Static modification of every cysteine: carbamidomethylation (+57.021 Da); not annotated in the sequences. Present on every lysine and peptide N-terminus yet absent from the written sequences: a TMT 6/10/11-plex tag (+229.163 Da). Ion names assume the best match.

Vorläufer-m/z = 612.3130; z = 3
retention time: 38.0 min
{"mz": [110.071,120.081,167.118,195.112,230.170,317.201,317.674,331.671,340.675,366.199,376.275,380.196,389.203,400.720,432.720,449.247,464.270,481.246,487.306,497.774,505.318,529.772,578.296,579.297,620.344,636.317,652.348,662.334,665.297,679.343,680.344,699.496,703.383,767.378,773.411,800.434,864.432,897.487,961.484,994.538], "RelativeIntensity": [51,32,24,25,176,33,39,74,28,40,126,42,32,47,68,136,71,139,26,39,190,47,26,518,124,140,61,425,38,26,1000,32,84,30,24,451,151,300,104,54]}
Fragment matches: y1 at 376.275, y2 at 505.318, y3 at 620.344, y4 at 767.378, y5 at 864.432, y5^2 at 432.720, y6 at 961.484, y6^2 at 481.246, y7^2 at 529.772, y8^2 at 578.296, b1 at 317.201, b2 at 464.270, b3 at 579.297, b4 at 680.344, y2-H2O at 487.306, y4-CH4SO at 703.383, y5-CH4SO at 800.434, y5-CH4SO^2 at 400.720, y6-CH4SO at 897.487, y6-CH4SO^2 at 449.247, y7-CH4SO at 994.538, y7-CH4SO^2 at 497.774, b4-H2O at 662.334, a4 at 652.348, int PP-CO at 167.118, int PP at 195.112, immonium F at 120.081, cleaved tag at 230.170
Best match: SFDTPPPPM(ox)DEK
Estimated probability: 99%
Mods: oxidation on M9 | Chemical formula: C76[13C]8H129N15[15N]2O26S | Calculated monoisotopic mass: 1833.9224 Da | Precursor mass error: -2.9 ppm | Share of listed intensity explained: 89% | Cleavages seen: 11 of 11 | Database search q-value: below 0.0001 | From protein: Phosphoglycerate mutase 2 (Pgam2, O70250) | Protein's organism: Mus musculus

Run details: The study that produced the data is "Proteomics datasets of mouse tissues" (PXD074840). organism=Mus musculus. Recorded for this sample: strain: C57BL/6N; sex: male and female mixed in TMT set. Digestion enzyme: trypsin. The instrument was Orbitrap Exploris 240, and the fragmentation method was HCD.